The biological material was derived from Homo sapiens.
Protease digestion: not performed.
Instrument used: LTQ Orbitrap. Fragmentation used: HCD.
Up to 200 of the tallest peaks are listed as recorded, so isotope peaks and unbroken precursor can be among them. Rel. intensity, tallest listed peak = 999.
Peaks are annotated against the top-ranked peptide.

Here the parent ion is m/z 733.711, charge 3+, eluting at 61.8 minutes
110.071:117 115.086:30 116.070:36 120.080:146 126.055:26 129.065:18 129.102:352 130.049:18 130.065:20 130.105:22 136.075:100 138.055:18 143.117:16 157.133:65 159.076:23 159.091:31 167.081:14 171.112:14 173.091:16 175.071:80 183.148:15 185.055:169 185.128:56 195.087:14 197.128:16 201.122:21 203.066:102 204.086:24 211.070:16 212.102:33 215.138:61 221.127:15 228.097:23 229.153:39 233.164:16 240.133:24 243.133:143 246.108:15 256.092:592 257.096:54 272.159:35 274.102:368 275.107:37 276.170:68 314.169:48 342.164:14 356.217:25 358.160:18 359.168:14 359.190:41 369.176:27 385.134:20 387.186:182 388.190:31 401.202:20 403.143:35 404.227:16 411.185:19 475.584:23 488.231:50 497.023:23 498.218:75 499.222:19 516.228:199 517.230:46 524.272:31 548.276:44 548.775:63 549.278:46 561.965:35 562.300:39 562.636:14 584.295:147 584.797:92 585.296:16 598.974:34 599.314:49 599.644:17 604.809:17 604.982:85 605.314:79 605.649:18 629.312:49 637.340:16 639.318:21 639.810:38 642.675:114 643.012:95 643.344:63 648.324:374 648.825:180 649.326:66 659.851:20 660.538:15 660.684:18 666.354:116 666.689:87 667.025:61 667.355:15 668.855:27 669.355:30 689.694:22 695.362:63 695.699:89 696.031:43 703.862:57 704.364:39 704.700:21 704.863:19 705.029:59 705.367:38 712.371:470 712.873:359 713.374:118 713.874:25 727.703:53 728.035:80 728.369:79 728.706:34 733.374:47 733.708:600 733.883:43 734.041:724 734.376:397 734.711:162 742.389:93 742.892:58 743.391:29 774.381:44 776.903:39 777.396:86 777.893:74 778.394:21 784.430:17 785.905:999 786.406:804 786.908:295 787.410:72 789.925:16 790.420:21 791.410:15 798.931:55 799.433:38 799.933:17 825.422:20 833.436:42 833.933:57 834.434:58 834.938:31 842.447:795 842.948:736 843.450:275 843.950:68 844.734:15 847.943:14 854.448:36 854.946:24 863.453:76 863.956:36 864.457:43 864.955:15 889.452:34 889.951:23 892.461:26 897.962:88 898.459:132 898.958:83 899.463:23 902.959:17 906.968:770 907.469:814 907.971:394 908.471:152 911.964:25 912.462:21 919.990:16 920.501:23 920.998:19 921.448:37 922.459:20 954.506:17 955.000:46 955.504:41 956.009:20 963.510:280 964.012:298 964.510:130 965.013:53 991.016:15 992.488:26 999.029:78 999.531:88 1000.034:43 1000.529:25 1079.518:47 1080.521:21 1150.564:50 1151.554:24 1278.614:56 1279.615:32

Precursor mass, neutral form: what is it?
Neutral mass = 3 × (m/z − 1.00728) = 2198.111 Da.

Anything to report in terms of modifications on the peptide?
No modification to report.

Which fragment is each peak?
548.276 y5
791.410 y7
548.775 y10++
584.295 y11++
648.324 y12++
712.371 y13++
785.905 y14++
842.447 y15++
906.968 y16++
963.510 y17++
642.675 y17+++
999.029 y18++
666.354 y18+++
695.362 y19+++
203.066 b2
274.102 b3
387.186 b4
516.228 b5
629.312 b6
774.381 y7-NH3
921.448 y8-NH3
992.488 y9-NH3
1079.518 y10-NH3
1150.564 y11-NH3
1278.614 y12-NH3
639.318 y12-H2O++
639.810 y12-NH3++
703.862 y13-NH3++
776.903 y14-H2O++
777.396 y14-NH3++
833.436 y15-H2O++
833.933 y15-NH3++
897.962 y16-H2O++
898.459 y16-NH3++
954.506 y17-H2O++
955.000 y17-NH3++
185.055 b2-H2O
256.092 b3-H2O
369.176 b4-H2O
498.218 b5-H2O
175.071 a2
246.108 a3
359.190 a4
488.231 a5
727.703 prec-H2O+++
728.035 prec-NH3+++
733.708 prec+++
157.133 int(AL-CO)
159.076 int(SA)
185.128 int(AL)
215.138 int(LE-CO)
243.133 int(LE)
272.159 int(SAL)
276.170 int(FK)
314.169 int(ALE)
356.217 int(LEI)
401.202 int(SALE)
404.227 int(FKQ)
120.080 Imm-F
257.096 b3-H2O 13C
275.107 b3 13C
388.190 b4 13C
499.222 b5-H2O 13C
517.230 b5 13C
549.278 y10++ 13C
584.797 y11++ 13C
585.296 y11++ 13C2
643.012 y17+++ 13C
643.344 y17+++ 13C2
648.825 y12++ 13C
649.326 y12++ 13C2
666.689 y18+++ 13C
667.025 y18+++ 13C2
667.355 y18+++ 13C3
695.699 y19+++ 13C
696.031 y19+++ 13C2
704.364 y13-NH3++ 13C
704.863 y13-NH3++ 13C2
712.873 y13++ 13C
713.374 y13++ 13C2
713.874 y13++ 13C3
728.369 prec-NH3+++ 13C
728.706 prec-NH3+++ 13C2
734.041 prec+++ 13C
734.376 prec+++ 13C2
734.711 prec+++ 13C3
777.893 y14-NH3++ 13C
778.394 y14-NH3++ 13C2
786.406 y14++ 13C
786.908 y14++ 13C2
787.410 y14++ 13C3
834.434 y15-NH3++ 13C
834.938 y15-NH3++ 13C2
842.948 y15++ 13C
843.450 y15++ 13C2
843.950 y15++ 13C3
898.958 y16-NH3++ 13C
899.463 y16-NH3++ 13C2
907.469 y16++ 13C
907.971 y16++ 13C2
908.471 y16++ 13C3
922.459 y8-NH3 13C
955.504 y17-NH3++ 13C
956.009 y17-NH3++ 13C2
964.012 y17++ 13C
964.510 y17++ 13C2
965.013 y17++ 13C3
999.531 y18++ 13C
1000.034 y18++ 13C2
1000.529 y18++ 13C3
1080.521 y10-NH3 13C
1279.615 y12-NH3 13C

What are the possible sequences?
DSALEIFKQASAFSRASQRS
ID confidence: 0.99